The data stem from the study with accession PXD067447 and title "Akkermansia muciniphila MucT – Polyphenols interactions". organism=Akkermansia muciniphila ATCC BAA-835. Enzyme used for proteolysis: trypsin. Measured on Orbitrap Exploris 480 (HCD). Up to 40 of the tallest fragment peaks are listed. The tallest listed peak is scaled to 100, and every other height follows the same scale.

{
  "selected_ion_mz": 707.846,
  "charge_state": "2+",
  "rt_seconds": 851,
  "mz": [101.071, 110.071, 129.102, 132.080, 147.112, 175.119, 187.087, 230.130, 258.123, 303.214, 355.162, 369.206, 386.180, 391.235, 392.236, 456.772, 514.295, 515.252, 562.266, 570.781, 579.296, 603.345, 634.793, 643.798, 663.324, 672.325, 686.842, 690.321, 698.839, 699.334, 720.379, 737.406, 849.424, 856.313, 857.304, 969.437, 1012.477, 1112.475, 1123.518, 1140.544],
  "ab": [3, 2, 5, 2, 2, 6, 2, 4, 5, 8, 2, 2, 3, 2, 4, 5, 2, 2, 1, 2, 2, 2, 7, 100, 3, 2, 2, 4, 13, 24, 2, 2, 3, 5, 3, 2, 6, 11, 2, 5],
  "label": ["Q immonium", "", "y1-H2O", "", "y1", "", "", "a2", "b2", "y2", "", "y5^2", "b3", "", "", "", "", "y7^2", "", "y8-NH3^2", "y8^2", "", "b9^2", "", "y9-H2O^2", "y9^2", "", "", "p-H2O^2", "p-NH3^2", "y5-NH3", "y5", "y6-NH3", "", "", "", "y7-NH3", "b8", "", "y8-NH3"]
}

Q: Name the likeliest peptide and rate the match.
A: AWQYEYRDRK [0.99]

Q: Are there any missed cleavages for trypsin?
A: The sequence shows 2: after R7 and R9.

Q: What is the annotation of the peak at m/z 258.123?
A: The peak at m/z 258.123 belongs to b2, i.e. the first 2 residues (AW), charge 1+.

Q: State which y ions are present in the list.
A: y1, y2, y5, y7, y8 and y9.

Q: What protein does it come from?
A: Large ribosomal subunit protein bL20 (rplT, B2ULJ1), residues 42 to 51.